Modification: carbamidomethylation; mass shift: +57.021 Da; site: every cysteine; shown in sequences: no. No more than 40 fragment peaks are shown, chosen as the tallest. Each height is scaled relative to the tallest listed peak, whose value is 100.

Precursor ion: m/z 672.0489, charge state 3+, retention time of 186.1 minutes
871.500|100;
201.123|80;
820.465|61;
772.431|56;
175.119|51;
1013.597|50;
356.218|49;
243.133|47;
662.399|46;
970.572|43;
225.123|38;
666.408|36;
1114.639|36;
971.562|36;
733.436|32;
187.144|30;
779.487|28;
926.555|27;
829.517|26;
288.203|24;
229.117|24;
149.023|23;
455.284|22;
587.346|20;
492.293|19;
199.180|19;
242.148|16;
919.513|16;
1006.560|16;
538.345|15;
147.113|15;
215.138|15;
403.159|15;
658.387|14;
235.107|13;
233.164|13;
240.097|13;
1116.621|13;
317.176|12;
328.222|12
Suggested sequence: TIGLLQPDGISVSAGLAFVR
Posterior probability: 90%
Error: -0.5 ppm
Share of listed intensity explained: 23%
Backbone bonds with an ion: 7 of 19
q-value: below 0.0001
Observed mass: 2013.125 Da
Stretches of unproven order: T1-I2, G3-I10, S11-V12, G15-L16, A17-V19
Explained peaks:
175.119 y1
492.293 y4
662.399 y6
733.436 y7
820.465 y8
1006.560 y10
215.138 b2
187.144 a2
242.148 AGL internal
Likely also present: DITSFIQHLLR, 2+, precursor 671.88. Ions: b2 229.117, y2 288.203, y4 538.345, y5 666.408, y6 779.487, y7 926.555, y9 1114.639

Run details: Sampled organism(s): Schistosoma mansoni. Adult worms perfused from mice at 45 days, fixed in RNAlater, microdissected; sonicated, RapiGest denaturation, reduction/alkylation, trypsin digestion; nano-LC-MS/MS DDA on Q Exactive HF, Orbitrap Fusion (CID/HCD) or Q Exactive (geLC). Conditions of this sample: material: male posterior third (back end); time: adult, 45 days after mouse infection; sex: male. Digest: trypsin.